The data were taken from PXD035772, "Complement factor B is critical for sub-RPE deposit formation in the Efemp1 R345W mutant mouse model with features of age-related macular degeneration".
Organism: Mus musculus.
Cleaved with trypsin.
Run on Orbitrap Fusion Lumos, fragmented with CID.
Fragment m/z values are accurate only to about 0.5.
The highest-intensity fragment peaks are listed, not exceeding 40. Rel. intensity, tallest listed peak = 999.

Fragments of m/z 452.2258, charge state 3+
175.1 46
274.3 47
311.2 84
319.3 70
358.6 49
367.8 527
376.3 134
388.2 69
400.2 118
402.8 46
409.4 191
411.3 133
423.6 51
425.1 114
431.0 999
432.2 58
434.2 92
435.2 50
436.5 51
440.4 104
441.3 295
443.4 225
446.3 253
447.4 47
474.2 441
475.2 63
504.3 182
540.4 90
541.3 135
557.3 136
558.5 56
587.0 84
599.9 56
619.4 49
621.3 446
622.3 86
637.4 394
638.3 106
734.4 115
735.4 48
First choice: (tmt)-EDM(ox)PPEHVR
Estimated confidence: firm, 99%
Mass error: +0.4 ppm
Bond coverage: 7 of 8
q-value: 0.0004
Species: Mus musculus
Stretches of unproven order: E1-D2
Fragment assignments:
y1 175.1
y2 274.3
y5 2+ 319.3
y6 2+ 367.8
y3 411.3
y7 2+ 441.3
b2 474.2
b2 iso1 475.2
y4 540.4
b7 2+ 541.3
y5-H2O 619.4
b3 621.3
b3 iso1 622.3
y5 637.4
y5 iso1 638.3
y6 734.4
y6 iso1 735.4